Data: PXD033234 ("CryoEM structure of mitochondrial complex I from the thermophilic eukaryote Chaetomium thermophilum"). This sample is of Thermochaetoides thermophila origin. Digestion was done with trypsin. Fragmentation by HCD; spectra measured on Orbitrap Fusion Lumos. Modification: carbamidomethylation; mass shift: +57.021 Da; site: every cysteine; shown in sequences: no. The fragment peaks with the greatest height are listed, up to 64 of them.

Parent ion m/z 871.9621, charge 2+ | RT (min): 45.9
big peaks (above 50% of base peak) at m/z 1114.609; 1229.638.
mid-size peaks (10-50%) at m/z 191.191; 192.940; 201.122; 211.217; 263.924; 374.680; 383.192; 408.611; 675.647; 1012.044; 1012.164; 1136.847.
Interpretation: EVTAIDPSETILEVAR [0.60]; or anything else [0.40]
Measured neutral mass: 1741.910 Da
Explained peaks:
201.122  a2+
383.192  b4-H2O+
1114.609  y10+
1229.638  y11+